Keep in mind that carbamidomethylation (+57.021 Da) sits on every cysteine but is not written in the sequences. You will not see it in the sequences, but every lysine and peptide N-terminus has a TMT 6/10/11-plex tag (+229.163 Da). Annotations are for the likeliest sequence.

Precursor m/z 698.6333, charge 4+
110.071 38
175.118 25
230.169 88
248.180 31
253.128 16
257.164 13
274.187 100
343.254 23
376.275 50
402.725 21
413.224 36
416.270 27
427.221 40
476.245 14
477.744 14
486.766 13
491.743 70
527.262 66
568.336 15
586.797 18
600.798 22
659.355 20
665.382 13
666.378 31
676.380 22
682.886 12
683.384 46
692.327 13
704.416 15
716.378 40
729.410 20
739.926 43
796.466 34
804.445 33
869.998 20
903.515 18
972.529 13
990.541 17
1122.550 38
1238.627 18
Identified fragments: 110.071 (immonium H) | 230.169 (whole tag) | 376.275 (y1) | 427.221 (b7++) | 491.743 (b8++) | 527.262 (b9++) | 568.336 (y6++) | 600.798 (b10++) | 659.355 (b5) | 683.384 (y8++) | 716.378 (b6) | 739.926 (y9++) | 796.466 (y10++) | 869.998 (y11++)
Putative IDs: {"VGGTDGHEAFLLTEGSEEKK": 0.99}
Modifications: only the fixed ones; Chemical formula: C114[13C]12H202N27[15N]3O40; Theoretical neutral mass: 2790.5008 Da; Share of listed intensity explained: 49%; Bond coverage: 10 of 19; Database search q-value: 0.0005; Species: Mus musculus; Measured neutral mass: 2790.504 Da

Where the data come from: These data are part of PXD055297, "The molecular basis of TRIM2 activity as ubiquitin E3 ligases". Species in the dataset: Homo sapiens and Mus musculus. Recorded for this sample: method: TMT isobaric labelling, high pH reversed-phase fractionation, nanoLC-MS/MS DDA; fraction: fraction 11. The sample was digested using trypsin. Fragment ions were generated by HCD.